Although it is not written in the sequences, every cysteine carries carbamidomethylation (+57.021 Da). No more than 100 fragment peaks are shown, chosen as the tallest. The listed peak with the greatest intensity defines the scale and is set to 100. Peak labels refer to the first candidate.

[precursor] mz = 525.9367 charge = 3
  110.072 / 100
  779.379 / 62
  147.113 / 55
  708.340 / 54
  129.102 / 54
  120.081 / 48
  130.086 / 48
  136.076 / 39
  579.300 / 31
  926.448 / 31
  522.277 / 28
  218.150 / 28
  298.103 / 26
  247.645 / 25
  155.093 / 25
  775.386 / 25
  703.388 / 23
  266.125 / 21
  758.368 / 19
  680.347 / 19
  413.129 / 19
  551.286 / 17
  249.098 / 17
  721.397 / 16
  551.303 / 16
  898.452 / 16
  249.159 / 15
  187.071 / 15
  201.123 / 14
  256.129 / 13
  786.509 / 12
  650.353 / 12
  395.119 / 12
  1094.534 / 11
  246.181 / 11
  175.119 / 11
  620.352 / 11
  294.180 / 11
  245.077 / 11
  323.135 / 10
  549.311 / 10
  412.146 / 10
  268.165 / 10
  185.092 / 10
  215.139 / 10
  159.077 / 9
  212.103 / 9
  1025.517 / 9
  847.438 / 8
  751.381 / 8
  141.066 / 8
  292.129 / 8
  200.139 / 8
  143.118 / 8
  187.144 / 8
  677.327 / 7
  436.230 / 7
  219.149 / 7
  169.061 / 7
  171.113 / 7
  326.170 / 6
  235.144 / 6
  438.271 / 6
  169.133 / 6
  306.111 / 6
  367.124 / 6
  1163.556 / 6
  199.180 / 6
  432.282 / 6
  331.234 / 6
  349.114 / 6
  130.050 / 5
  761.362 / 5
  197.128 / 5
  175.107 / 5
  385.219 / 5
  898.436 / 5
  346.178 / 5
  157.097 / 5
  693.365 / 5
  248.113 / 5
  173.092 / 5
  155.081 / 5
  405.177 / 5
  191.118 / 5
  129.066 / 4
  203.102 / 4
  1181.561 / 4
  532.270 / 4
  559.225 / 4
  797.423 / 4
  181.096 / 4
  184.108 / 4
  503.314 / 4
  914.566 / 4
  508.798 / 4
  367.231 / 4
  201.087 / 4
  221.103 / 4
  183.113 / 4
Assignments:
147.113: y1 +K
246.181: y2 +V
551.286: y5 +SSM
650.353: y6 +V
797.423: y7 +F
385.219: b3 +IRD
522.277: b4 +H
579.300: b5 +G
708.340: b6 +E
779.379: b7 +A
926.448: b8 +F
1025.517: b9 +V
129.102: y1-H2O
130.086: y1-NH3
184.108: b3-H2O++
761.362: b7-H2O
1094.534: b10-H2O
1181.561: b11-H2O
551.303: a5
680.347: a6
751.381: a7
898.452: a8
306.111: int SSM
405.177: int GEAF
110.072: H immonium
120.081: F immonium
Suggested sequence: IRDHGEAFVSSMVK, 0.99
Modifications: none
Formula: C68H110N20O21S
Calculated mass: 1574.7875 Da
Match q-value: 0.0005
Observed mass: 1574.788 Da
Order taken from the database: I1-D3, S10-M12

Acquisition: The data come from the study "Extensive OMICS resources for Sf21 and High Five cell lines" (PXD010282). Species listed for the study: Spodoptera frugiperda and Trichoplusia ni. The sample: strain: Sf21; material: cells; extract: tryptic peptides, high pH reversed-phase prefractionated; method: MaxQuant Andromeda peak list, HCD FTMS. Proteolysis: trypsin. Fragment peaks have been charge-reduced to 1+ wherever their charge could be determined.